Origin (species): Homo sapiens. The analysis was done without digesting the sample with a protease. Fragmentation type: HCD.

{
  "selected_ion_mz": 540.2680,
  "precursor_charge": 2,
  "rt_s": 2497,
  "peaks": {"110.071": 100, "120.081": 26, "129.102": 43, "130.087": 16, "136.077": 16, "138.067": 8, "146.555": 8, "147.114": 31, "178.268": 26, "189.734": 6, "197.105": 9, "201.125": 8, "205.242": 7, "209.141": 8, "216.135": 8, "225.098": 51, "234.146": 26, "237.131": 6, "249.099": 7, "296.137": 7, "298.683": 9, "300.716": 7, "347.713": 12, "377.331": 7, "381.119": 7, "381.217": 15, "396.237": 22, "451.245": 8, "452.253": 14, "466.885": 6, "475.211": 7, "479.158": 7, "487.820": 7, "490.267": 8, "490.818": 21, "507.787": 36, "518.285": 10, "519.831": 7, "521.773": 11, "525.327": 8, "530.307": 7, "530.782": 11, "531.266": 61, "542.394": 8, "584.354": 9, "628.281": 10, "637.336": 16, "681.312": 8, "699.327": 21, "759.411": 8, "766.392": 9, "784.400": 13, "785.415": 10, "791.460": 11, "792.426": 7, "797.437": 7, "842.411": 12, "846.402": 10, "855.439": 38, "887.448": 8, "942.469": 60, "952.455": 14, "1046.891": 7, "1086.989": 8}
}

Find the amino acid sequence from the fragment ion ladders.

The neutral mass of the precursor (m/z 540.2680, 2+) is 1078.521 Da.

The y ladder begins at 19.018 (water plus a proton) and is read from the C-terminus:
y1 147.114: +128.096 = K
y2 234.146: +87.032 = S
y3 381.217: +147.071 = F
y4 452.253: +71.036 = A
y6 637.336: +185.083 = a gap that may be A + N, or G + Q (this step gives no order)
y7 784.400: +147.064 = F
y8 855.439: +71.039 = A
y9 942.469: +87.030 = S
MH+ - last y ion: 137.06 = H

The b series is read from the N-terminus and starts from a proton (1.007):
b2 225.098: +224.091 = a gap that may be H + S (this step gives no order)
b3 296.137: +71.039 = A
b? 628.281: +332.144 = a gap (residues unknown)
b? 699.327: +71.046 = A
b? 846.402: +147.075 = F
Final b -> MH+ less water: 215.12 = a gap that may be K + S (this step gives no order)

These singly charged ions give only part of the sequence: HSAF<gap 185.083>AFSK.

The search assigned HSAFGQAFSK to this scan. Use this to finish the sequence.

GQ weighs 185.080, for the gap of 185.083.
The whole peptide comes to 1078.520 Da, against 1078.521 measured.

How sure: very strong, 99%
Fragment matches:
110.07	immonium H
120.08	immonium F
129.10	y_1-H2O
130.09	y_1-NH3
147.11	y_1
197.11	a_2
216.14	y_2-H2O
225.10	b_2
234.15	y_2
296.14	b_3
381.22	y_3
452.25	y_4
531.27	prec-H2O(2+)
628.28	b_6
637.34	y_6
681.31	b_7-H2O
699.33	b_7
766.39	y_7-H2O
784.40	y_7
846.40	b_8
855.44	y_8
942.47	y_9